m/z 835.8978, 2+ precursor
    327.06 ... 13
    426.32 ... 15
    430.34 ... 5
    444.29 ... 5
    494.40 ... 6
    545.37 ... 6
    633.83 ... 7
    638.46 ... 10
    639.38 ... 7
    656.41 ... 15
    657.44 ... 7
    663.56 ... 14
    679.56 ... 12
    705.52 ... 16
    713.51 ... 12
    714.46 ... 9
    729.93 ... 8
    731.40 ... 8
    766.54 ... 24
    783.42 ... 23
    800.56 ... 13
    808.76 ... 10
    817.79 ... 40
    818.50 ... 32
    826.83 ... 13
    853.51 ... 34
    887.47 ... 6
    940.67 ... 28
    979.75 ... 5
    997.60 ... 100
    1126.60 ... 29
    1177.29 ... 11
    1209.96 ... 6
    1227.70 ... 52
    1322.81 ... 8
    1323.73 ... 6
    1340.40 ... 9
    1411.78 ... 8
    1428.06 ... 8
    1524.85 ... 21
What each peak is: {"y4": 494.40, "y6": 679.56, "y7": 766.54, "y8": 853.51, "y9": 940.67, "y10": 997.60, "y11": 1126.60, "y12": 1227.70, "b4": 444.29, "b5": 545.37, "b7": 731.40, "b8": 818.50, "b14": 1411.78, "b15": 1524.85, "y10-H2O": 979.75, "y14-H2O²⁺": 705.52, "b4-H2O": 426.32, "b6-H2O": 656.41, "b7-H2O": 713.51, "b8-H2O": 800.56, "b9-H2O": 887.47, "parent-H2O²⁺": 826.83, "b6-H2O isotope": 657.44}
Proposed sequence: [+57.0215]-GETVTEGSSSNAYAIK
Estimated probability: 0.65
Lower-ranked matches: GE[+57.0215]TVTEGSSSNAYAIK (0.05); other (0.30)
Positional isomers that this scan does not fully resolve.

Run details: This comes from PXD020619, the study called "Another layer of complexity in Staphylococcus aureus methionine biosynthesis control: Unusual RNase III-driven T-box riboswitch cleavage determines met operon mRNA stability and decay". Sample: Staphylococcus aureus subsp. aureus str. Newman. Sample details: strain: Newman; material: cells; medium: chemically defined medium without methionine; treatment: methionine addition after methionine deprivation; dose: 10 mM methionine. Digested with trypsin. Fragments were measured at unit resolution, so match them within 0.5 m/z.